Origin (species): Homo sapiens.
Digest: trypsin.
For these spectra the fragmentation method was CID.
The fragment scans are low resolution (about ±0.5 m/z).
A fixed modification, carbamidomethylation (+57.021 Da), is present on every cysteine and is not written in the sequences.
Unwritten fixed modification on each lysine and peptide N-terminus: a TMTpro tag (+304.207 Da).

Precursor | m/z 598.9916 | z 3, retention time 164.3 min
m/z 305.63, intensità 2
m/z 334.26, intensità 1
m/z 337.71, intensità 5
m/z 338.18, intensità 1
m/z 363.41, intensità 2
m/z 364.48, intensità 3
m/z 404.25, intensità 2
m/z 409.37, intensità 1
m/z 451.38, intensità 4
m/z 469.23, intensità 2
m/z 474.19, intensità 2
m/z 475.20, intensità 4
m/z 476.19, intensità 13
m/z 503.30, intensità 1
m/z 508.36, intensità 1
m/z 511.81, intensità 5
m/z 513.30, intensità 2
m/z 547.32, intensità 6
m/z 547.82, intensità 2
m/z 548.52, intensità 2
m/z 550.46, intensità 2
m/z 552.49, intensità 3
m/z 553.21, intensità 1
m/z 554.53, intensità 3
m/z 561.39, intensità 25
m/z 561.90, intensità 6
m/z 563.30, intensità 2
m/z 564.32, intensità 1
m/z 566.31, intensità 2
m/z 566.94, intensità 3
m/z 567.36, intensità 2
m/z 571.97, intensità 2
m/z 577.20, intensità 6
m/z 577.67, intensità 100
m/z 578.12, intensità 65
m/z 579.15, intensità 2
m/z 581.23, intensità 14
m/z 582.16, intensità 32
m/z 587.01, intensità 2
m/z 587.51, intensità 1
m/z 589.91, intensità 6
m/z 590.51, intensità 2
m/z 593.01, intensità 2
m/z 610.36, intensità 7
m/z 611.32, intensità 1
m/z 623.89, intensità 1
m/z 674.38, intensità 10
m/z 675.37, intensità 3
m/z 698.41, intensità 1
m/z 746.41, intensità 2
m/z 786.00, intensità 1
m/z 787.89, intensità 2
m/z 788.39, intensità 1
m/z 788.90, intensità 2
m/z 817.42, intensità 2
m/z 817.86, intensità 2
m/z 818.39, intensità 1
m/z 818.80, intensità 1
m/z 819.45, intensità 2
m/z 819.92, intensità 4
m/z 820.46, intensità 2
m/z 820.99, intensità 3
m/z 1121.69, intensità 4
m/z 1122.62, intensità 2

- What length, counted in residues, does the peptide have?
  It has 15 residues.

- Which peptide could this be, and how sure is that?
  {"RGGVSGFGVPPASM(+15.99)R": "probable"}

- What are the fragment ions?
  511.81 = b8^2+ | 547.32 = a3 | 561.39 = y11^2+ or b9^2+ | 577.67 = y5 | 674.38 = y6 or b4